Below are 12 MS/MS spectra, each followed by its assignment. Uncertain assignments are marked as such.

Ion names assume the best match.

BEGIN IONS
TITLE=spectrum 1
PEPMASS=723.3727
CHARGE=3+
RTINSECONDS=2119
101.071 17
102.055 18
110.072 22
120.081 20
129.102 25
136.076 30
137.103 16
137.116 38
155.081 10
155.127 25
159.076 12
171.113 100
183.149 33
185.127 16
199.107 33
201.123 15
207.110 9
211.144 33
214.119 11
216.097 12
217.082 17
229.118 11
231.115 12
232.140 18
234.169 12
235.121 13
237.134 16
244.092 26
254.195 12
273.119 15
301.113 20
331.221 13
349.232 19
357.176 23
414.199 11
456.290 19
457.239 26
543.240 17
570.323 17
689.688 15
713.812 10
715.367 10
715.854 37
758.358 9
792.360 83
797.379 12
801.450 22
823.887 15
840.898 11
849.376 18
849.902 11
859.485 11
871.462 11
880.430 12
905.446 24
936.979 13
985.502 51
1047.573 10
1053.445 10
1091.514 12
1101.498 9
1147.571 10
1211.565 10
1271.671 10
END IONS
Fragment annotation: immonium E at 102.055; immonium H at 110.072; immonium Y at 136.076; y1-H2O+ at 137.116; y1+ at 155.127; a2+ at 171.113; b2+ at 199.107; y2+ at 254.195; y4+ at 456.290; y17+++ at 689.688; y11++ at 715.854; y13++ at 823.887; y14++ at 880.430; y15++ at 936.979; y16++ at 985.502
Interpretation: TPPLITDYR[Label:13C(6)15N(4)]EYHTDTTVK[Label:13C(6)15N(2)], probability 90%
PTMs: a heavy SILAC label on R9 and a heavy SILAC label on K18 | Organism: Homo sapiens

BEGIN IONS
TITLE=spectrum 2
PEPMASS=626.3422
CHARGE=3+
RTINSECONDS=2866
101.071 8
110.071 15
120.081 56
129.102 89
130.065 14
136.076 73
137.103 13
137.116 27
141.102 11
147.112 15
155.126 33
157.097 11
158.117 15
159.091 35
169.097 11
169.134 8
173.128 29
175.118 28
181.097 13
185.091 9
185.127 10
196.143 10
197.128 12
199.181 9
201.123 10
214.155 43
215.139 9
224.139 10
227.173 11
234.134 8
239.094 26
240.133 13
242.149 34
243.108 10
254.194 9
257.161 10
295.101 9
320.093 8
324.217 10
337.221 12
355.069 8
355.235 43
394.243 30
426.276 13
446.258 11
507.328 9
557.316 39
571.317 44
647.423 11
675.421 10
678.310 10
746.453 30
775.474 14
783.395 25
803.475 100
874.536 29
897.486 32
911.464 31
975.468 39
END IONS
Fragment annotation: y1-H2O+ at 137.116; y1+ at 155.126; int. PAA at 240.133; y2+ at 254.194; int. GDM[Oxidation] at 320.093; b3+ at 394.243; y4+ at 426.276; b4+ at 507.328; y5+ at 557.316; a6+ at 647.423; b6+ at 675.421; b7+ at 746.453; a8+ at 775.474; b8+ at 803.475; y9+ at 975.468
Interpretation: LNR[Label:13C(6)15N(4)]LPAAGVGDM[Oxidation]VMATVK[Label:13C(6)15N(2)], probability 98%
PTMs: a heavy SILAC label on R3, oxidation on M12 and a heavy SILAC label on K18 | Organism: Homo sapiens

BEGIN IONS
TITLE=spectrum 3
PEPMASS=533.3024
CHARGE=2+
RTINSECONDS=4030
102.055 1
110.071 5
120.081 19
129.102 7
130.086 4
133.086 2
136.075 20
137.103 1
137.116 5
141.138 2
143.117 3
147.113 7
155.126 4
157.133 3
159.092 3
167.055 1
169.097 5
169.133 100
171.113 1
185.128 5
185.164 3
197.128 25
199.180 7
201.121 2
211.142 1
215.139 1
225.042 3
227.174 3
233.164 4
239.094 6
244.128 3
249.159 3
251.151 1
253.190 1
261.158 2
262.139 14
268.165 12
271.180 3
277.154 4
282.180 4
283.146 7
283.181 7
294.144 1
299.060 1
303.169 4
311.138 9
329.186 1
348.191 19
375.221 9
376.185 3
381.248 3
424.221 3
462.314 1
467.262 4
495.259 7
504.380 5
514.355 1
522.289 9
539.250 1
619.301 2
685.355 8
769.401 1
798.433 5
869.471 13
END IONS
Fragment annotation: immonium F at 120.081; y1-H2O+ at 129.102; y1-NH3+ at 130.086; immonium Y at 136.075; int. VA-CO at 143.117; y1+ at 147.113; int. AL-CO at 157.133; a2+ at 169.133; int. VA at 171.113; int. AL at 185.128; b2+ at 197.128; int. FI-CO at 233.164; y2-H2O+ at 244.128; int. LY-CO at 249.159; int. FI at 261.158; y2+ at 262.139; b3+ at 268.165; int. LY at 277.154; int. YF-CO at 283.146; int. YF at 311.138; int. ALY at 348.191; y3+ at 375.221; int. FID at 376.185; b4+ at 381.248; int. LYF at 424.221; int. ALYF at 495.259; y4+ at 522.289; int. YFID at 539.250; y5+ at 685.355; y6+ at 798.433; y7+ at 869.471
Interpretation: [Delta:H(2)C(2)]-AVALYFIDK, probability 85% or another sequence or form, probability 15%
PTMs: an acetaldehyde adduct on the N-terminus

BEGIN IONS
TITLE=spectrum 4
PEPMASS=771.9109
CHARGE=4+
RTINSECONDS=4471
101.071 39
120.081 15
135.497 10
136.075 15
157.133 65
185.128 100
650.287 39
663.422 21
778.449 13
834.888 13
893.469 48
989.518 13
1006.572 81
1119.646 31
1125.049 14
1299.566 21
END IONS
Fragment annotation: immonium Q at 101.071; immonium F at 120.081; a2+ at 157.133; b2+ at 185.128; y5+ at 663.422; y6+ at 778.449; y7+ at 893.469; y8+ at 1006.572; y9+ at 1119.646
Interpretation: ALIPSLEGR[Label:13C(6)15N(4)]FEDEELQQILDDIQTK[Label:13C(6)15N(2)]R[Label:13C(6)15N(4)], probability 60% or another sequence or form, probability 40%

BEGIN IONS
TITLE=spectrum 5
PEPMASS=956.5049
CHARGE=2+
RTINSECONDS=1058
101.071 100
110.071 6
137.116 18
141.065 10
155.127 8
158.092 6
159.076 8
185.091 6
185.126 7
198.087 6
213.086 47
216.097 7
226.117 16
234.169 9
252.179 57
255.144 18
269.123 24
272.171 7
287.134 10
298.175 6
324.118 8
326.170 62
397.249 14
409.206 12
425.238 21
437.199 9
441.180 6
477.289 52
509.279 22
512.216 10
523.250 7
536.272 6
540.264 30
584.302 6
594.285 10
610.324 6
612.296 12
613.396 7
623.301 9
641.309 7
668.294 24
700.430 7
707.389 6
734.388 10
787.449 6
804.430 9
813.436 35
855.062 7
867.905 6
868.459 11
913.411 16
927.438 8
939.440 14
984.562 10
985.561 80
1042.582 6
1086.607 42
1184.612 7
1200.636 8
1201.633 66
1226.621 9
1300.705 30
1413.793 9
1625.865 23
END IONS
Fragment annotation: immonium Q at 101.071; y1-H2O+ at 137.116; b2-H2O+ at 141.065; y1+ at 155.127; b2+ at 159.076; int. PD-CO at 185.091; int. SQ-H2O at 198.087; int. PD at 213.086; int. SQ at 216.097; int. QP at 226.117; y2-H2O+ at 234.169; y2+ at 252.179; b3-H2O+ at 269.123; b3+ at 287.134; int. PDL at 326.170; int. PDLV at 425.238; y4+ at 477.289; int. PTSSK[Label:13C(6)15N(2)] at 509.279; int. PDLVD at 540.264; a6+ at 584.302; b6-H2O+ at 594.285; b6+ at 612.296; y5+ at 613.396; int. PDLVDT at 641.309; y6+ at 700.430; y15-H2O++ at 804.430; y15++ at 813.436; y16-H2O++ at 868.459; b9+ at 927.438; y9+ at 985.561; y10+ at 1086.607; y11-NH3+ at 1184.612; y11+ at 1201.633; y12+ at 1300.705; y13+ at 1413.793; y15+ at 1625.865
Interpretation: ASQPDLVDTPTSSK[Label:13C(6)15N(2)]PQPK[Label:13C(6)15N(2)], probability 99%
PTMs: a heavy SILAC label on K14 and a heavy SILAC label on K18 | Organism: Homo sapiens

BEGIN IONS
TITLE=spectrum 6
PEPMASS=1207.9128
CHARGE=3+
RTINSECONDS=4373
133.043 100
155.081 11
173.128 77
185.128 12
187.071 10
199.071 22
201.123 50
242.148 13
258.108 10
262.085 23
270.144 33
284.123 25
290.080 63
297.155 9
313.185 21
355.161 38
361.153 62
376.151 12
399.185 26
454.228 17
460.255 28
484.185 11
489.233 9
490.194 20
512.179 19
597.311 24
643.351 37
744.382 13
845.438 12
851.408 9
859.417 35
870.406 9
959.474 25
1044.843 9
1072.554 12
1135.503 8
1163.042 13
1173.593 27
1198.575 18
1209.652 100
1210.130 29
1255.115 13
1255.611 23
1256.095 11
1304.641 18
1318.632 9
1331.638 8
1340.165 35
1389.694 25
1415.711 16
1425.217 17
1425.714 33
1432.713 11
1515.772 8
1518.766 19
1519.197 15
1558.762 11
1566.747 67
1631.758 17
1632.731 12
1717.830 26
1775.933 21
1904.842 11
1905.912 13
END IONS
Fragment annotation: immonium C(cam) at 133.043; a2+ at 173.128; b2+ at 201.123; int. GEA at 258.108; int. EPG at 284.123; int. PGEA at 355.161; b3+ at 361.153; int. PGEAV at 454.228; b4+ at 490.194; y15++ at 870.406; y21++ at 1163.042; y22++ at 1198.575; y23++ at 1255.115; y23++ iso1 at 1255.611; y25-NH3++ at 1331.638; y25++ at 1340.165; y26++ at 1389.694; y27++ at 1425.217; y27++ iso1 at 1425.714; y30++ at 1566.747
Interpretation: SLC[Carbamidomethyl]EPGEAVGLLAAQSIGEPSTQM[Dioxidation]TLNTFHFAGR, probability 35% or another sequence or form, probability 65%

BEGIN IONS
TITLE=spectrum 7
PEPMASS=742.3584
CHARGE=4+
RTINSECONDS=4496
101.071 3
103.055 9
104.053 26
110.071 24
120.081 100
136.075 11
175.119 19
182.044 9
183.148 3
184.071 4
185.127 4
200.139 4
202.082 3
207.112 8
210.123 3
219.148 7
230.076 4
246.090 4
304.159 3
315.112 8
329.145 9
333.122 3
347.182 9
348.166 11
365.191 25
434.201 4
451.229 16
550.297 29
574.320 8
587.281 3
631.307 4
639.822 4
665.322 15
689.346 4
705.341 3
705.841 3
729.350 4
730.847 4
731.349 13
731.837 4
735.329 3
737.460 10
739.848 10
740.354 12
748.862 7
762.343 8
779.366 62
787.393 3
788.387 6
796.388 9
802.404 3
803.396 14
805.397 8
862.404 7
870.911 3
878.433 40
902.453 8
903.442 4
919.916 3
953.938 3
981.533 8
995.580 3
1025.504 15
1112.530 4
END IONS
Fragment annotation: a1+ at 101.071; immonium M at 104.053; immonium H at 110.071; immonium F at 120.081; y1+ at 175.119; int. NS-H2O at 184.071; a2+ at 200.139; int. NS at 202.082; b2-H2O+ at 210.123; int. ND at 230.076; y2+ at 304.159; int. VND at 329.145; b3-H2O+ at 347.182; b3-NH3+ at 348.166; b3+ at 365.191; y3-NH3+ at 434.201; y3+ at 451.229; b12-NH3++ at 631.307; b12++ at 639.822; b13++ at 705.341; b13++ iso1 at 705.841; y13++ at 779.366
Interpretation: QVHPD[Carbamidomethyl]TGISSKAMGIM[Oxidation]NSFVNDIFER, probability 20% or QVHPDTGISSK[Carbamidomethyl]AMGIM[Oxidation]NSFVNDIFER, probability 10% or another sequence or form, probability 70%

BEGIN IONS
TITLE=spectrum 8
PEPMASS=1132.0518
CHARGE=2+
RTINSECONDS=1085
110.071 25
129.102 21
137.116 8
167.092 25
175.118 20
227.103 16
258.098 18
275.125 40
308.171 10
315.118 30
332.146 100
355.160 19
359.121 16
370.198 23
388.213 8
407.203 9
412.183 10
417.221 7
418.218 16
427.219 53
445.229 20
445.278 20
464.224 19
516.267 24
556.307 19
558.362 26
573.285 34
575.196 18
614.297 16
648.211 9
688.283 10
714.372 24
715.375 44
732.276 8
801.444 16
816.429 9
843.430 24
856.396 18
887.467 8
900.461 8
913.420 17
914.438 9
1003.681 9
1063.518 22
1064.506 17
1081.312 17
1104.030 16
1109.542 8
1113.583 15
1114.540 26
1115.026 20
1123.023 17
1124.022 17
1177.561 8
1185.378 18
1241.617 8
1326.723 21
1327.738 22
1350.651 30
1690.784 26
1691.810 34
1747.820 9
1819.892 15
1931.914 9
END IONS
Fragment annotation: immonium H at 110.071; y1+ at 175.118; b2+ at 332.146; int. QPE at 355.160; y3+ at 417.221; b3-H2O+ at 427.219; b3+ at 445.229; b4+ at 573.285; y7+ at 843.430; b7+ at 913.420; y20++ at 1063.518; y14+ at 1350.651; y17+ at 1690.784
Interpretation: HH[Carbamidomethyl]LQPENPGPGGAAPSLEQNR, probability 25% or HHLQPE[Carbamidomethyl]NPGPGGAAPSLEQNR, probability 5% or H[Carbamidomethyl]HLQPENPGPGGAAPSLEQNR, probability 5% or another sequence or form, probability 65%

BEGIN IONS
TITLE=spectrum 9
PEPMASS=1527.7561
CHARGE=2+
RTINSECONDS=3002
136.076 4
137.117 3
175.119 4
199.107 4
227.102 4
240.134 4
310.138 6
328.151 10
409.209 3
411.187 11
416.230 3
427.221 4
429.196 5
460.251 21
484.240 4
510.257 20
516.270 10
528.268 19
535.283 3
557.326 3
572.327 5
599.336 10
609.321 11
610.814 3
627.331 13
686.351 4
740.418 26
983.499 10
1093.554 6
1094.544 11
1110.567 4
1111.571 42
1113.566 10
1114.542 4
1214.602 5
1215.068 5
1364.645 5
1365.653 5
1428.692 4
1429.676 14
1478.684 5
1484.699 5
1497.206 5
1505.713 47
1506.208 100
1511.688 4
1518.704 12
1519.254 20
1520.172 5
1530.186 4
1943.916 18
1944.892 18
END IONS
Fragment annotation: y1+ at 175.119; b2+ at 199.107; int. PE at 227.102; int. PAA at 240.134; b3-H2O+ at 310.138; b3+ at 328.151; b4-H2O+ at 411.187; int. PETV at 427.221; b4+ at 429.196; y4+ at 460.251; b5-H2O+ at 510.257; b5+ at 528.268; a6+ at 599.336; b6-H2O+ at 609.321; b6+ at 627.331; y6+ at 686.351; y9+ at 983.499; y10-H2O+ at 1093.554; y10-NH3+ at 1094.544; y10+ at 1111.571; b11+ at 1114.542; y23++ at 1214.602; y27++ at 1428.692; prec-NH3++ at 1519.254; b19+ at 1943.916
Interpretation: TPETVVPAAPELQPSTSTDQPVTPEPTSR, carrying a sodium ion in place of a proton (+21.982 Da) at an undetermined site, probability 40% or another sequence or form, probability 60%

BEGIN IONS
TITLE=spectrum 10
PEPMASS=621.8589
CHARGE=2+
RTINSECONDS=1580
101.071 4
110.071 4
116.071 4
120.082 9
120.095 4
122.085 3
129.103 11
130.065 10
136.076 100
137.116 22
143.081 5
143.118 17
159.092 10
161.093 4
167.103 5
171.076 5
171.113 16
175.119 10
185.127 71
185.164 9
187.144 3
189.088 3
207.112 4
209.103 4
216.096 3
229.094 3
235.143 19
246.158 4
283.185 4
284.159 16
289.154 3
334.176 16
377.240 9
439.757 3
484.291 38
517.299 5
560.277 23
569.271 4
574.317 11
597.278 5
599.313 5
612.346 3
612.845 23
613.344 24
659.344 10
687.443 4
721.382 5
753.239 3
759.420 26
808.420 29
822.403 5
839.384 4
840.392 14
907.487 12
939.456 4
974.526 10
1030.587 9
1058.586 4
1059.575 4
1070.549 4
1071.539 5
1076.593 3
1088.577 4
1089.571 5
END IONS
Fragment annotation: immonium W at 159.092; y1+ at 185.127; y6++ at 439.757; y3+ at 484.291; y4+ at 599.313; prec-H2O++ at 612.845; prec-NH3++ at 613.344; b6+ at 759.420; a8+ at 1030.587; b8+ at 1058.586; y8-H2O+ at 1088.577; y8-NH3+ at 1089.571
Interpretation: K[Label:13C(6)15N(2)]NNLR[Label:13C(6)15N(4)]DWLR[Label:13C(6)15N(4)], probability 95%
PTMs: a heavy SILAC label on K1, a heavy SILAC label on R5 and a heavy SILAC label on R9

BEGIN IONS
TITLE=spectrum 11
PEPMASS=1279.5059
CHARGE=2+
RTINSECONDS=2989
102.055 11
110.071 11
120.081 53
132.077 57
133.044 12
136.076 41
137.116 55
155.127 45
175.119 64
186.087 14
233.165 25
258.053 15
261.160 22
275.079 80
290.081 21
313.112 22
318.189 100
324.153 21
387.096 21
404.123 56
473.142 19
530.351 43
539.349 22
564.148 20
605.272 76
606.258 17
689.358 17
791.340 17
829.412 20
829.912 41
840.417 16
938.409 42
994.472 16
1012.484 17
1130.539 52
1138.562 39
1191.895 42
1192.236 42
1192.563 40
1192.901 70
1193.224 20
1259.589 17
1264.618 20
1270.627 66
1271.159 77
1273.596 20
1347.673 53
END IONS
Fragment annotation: immonium E at 102.055; immonium F at 120.081; immonium C(cam) at 133.044; immonium Y at 136.076; y1-H2O+ at 137.116; y1+ at 155.127; b2-NH3+ at 258.053; b2+ at 275.079; y2+ at 318.189; b3-NH3+ at 387.096; b3+ at 404.123; b4+ at 564.148; y5+ at 605.272; y6+ at 791.340; y7+ at 938.409
Interpretation: NC[Carbamidomethyl]EC[Carbamidomethyl]LSC[Carbamidomethyl]IDC[Carbamidomethyl]GK[Label:13C(6)15N(2)]DFWGDDYK[Label:13C(6)15N(2)], probability 90%
PTMs: carbamidomethylation on C2, carbamidomethylation on C4, carbamidomethylation on C7, carbamidomethylation on C10, a heavy SILAC label on K12 and a heavy SILAC label on K20 | Organism: Homo sapiens

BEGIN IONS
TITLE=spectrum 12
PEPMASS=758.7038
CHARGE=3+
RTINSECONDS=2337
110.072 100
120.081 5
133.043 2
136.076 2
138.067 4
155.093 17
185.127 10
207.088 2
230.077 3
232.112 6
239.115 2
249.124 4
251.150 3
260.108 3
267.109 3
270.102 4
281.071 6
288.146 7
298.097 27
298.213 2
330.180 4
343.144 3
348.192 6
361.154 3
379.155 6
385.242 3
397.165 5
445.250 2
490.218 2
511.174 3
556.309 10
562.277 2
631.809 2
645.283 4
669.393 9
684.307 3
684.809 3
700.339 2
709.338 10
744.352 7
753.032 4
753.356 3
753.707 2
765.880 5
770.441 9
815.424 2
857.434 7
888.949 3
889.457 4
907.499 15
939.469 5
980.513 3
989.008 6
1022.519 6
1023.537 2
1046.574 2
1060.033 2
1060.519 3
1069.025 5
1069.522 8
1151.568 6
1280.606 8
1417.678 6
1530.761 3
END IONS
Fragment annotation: immonium H at 110.072; immonium F at 120.081; immonium C(cam) at 133.043; y1+ at 185.127; int. C[Carbamidomethyl]V-CO at 232.112; int. HT at 239.115; int. TF at 249.124; int. LH at 251.150; int. C[Carbamidomethyl]V at 260.108; int. HE at 267.109; a2+ at 270.102; b2+ at 298.097; y2+ at 298.213; int. VTF-H2O at 330.180; int. C[Carbamidomethyl]VT-H2O at 343.144; int. VTF at 348.192; int. C[Carbamidomethyl]VT at 361.154; b3-H2O+ at 379.155; y3+ at 385.242; b3+ at 397.165; y8-H2O++ at 445.250; y5+ at 556.309; b9++ at 562.277; y11-H2O++ at 631.809; b5+ at 645.283; y6+ at 669.393; b11++ at 684.307; b11++ iso1 at 684.809; y12-H2O++ at 700.339; y12++ at 709.338; b6+ at 744.352; prec-NH3+++ at 753.032; y13++ at 765.880; y7+ at 770.441; b7+ at 857.434; y15++ at 888.949; y15++ iso1 at 889.457; y8+ at 907.499; y16++ at 939.469; y17++ at 989.008; y9+ at 1022.519; y18-NH3++ at 1060.519; y18++ at 1069.025; y18++ iso1 at 1069.522; y10+ at 1151.568; y11+ at 1280.606; y12+ at 1417.678; y13+ at 1530.761
Interpretation: HC[Carbamidomethyl]VTFVLHEEDHTLGNSLR[Label:13C(6)15N(4)], probability 99%
PTMs: carbamidomethylation on C2 and a heavy SILAC label on R19 | Organism: Homo sapiens

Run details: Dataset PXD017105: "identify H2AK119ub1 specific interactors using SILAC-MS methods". Biological source: Homo sapiens. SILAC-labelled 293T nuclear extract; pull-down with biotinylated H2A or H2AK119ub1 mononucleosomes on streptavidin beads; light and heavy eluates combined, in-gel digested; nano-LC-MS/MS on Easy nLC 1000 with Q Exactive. Recorded for this sample: strain: HEK293T; material: nuclear extract pull-down; extract: mononucleosome pull-down, in-gel digest; bait: H2AK119ub1 mononucleosome and unmodified H2A mononucleosome mixed. Proteolysis was carried out with trypsin. MS instrument: Q Exactive | fragmentation: HCD.